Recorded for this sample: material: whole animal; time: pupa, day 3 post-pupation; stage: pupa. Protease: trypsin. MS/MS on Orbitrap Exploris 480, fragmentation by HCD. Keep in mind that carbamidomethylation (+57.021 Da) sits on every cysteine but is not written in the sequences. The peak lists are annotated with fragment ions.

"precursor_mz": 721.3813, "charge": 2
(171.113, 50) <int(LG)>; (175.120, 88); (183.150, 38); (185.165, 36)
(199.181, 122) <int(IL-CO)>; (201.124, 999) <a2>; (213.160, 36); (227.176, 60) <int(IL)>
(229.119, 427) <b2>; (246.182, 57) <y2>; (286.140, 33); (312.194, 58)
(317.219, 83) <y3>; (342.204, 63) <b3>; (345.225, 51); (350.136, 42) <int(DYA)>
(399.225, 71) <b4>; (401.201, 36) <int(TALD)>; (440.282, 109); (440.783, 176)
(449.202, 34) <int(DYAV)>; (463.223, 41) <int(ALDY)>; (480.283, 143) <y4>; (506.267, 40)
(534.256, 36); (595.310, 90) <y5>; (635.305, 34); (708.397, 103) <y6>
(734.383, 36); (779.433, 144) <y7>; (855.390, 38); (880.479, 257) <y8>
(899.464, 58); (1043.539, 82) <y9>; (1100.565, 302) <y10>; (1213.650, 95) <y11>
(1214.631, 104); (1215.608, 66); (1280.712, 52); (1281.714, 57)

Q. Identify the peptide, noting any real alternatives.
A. DILGYTALDYAVK 99%

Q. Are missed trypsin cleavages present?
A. Count: 0.

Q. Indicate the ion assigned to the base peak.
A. The peak at m/z 201.124 is assigned to a2, which represents the first 2 residues (DI), charge 1+, minus CO.

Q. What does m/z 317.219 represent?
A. For m/z 317.219, the assignment is y3: the last 3 residues (AVK), charge 1+.